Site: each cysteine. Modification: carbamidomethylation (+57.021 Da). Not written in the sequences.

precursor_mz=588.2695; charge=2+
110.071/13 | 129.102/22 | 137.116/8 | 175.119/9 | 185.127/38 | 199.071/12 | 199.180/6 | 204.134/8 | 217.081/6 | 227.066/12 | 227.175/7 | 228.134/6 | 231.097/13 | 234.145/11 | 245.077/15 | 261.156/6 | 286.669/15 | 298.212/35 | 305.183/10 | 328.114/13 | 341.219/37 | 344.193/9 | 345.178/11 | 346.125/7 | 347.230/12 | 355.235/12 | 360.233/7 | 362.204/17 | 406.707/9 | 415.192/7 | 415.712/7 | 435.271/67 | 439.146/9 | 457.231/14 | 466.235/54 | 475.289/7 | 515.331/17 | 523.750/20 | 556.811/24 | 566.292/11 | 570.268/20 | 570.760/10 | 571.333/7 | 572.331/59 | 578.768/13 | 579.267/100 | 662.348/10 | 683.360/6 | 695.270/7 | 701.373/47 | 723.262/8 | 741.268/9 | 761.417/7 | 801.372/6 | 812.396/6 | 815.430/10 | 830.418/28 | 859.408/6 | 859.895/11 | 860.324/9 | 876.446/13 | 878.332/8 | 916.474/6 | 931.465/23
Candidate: EDTEEHHLR(+10.01)
Posterior probability: 99%
Competing matches: -
Elemental formula: C41[13C]6H72N12[15N]4O19
Bond coverage: 8 of 8
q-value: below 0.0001
Peak assignments:
prec-H2O++: 579.267
y3: 435.271
y4: 572.331
y7++: 466.235
y5: 701.373
y1: 185.127
y2: 298.212
y6: 830.418
y7: 931.465
y8++: 523.750
y4++: 286.669
b2: 245.077
y7-H2O++: 457.231
immonium H: 110.071
internal TE: 231.097
b3-H2O: 328.114
b2-H2O: 227.066
b7-H2O: 860.324
y6-H2O++: 406.707
b6: 741.268
b6-H2O: 723.262
b7: 878.332
y6++: 415.712
b3: 346.125
a2: 217.081
y5-H2O: 683.360

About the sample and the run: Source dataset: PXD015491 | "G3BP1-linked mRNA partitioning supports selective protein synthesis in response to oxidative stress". Sample origin: Homo sapiens. Recorded for this sample: strain: PC-3; material: cells; extract: streptavidin pull-down of APEX-biotinylated proteins; silac mix: light empty-vector APEX control and heavy APEX-G3BP1. The digestion used trypsin. Mass spectrometer Orbitrap Fusion Lumos, fragmentation HCD.